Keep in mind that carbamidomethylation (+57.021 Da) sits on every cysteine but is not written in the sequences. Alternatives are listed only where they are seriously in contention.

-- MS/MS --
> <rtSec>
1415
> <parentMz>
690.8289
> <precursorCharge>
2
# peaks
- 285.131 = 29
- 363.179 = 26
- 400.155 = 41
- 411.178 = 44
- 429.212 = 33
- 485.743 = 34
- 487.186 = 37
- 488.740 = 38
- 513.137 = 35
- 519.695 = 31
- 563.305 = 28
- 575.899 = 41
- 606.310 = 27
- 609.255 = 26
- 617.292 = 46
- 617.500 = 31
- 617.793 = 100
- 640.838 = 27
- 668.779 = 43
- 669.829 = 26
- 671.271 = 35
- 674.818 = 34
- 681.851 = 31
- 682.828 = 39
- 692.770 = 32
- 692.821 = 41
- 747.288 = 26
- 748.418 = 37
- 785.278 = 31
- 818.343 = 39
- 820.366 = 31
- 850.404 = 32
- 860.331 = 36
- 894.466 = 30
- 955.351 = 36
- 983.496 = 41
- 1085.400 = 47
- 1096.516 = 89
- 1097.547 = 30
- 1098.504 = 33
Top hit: FHDSPYALAMTK
Estimated confidence: 99%
Runners-up: -
PTMs: none | Theoretical neutral mass: 1379.6544 Da | Share of listed intensity explained: 21% | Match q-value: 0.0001 | Observed mass: 1379.643 Da | Peptide ends: one end was not made by the enzyme
Ions assigned:
m/z 1096.516: y10
m/z 617.292: y11^2+
m/z 400.155: b3
m/z 818.343: b7
m/z 487.186: b4
m/z 894.466: y8
m/z 285.131: b2

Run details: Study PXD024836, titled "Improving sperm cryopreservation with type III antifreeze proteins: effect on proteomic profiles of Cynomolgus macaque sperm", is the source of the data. Sample conditions: organism: Macaca fascicularis; material: sperm. Cleavage enzyme: trypsin. MS/MS acquired on timsTOF Pro.